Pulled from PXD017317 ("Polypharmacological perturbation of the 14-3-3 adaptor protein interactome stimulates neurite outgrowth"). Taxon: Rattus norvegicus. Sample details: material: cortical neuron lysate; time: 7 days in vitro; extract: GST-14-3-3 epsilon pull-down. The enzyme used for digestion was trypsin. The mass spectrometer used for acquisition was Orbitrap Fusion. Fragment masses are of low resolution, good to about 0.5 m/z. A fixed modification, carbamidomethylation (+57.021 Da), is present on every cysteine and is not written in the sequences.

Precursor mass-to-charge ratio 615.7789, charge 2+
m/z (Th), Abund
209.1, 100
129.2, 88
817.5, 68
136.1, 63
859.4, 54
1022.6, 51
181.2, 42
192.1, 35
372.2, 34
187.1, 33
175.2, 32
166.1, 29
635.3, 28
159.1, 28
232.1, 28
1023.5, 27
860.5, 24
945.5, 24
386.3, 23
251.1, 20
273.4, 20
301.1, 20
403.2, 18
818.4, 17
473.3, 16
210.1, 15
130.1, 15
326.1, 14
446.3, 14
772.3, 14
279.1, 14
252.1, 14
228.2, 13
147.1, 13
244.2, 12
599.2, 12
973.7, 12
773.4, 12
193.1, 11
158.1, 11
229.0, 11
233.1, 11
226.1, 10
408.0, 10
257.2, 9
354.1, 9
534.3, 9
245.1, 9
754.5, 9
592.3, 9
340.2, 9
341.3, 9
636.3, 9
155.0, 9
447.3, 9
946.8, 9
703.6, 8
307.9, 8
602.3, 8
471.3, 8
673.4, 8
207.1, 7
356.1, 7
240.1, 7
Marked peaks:
175.2,y1
403.2,y3
534.3,y4
635.3,y5
772.3,y6
859.4,y7
1022.6,y8
209.1,b2
372.2,b3
354.1,b3-H2O
181.2,a2
136.1,imm Y
636.3,y5 13C
860.5,y7 13C
1023.5,y8 13C
ID: AHYSHTMPMR
How sure: 0.99
Alternative assignments: none
PTMs: none
Precursor error: -0.1 ppm
Bond coverage: 7 of 9
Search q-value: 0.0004
Measured neutral mass: 1229.543 Da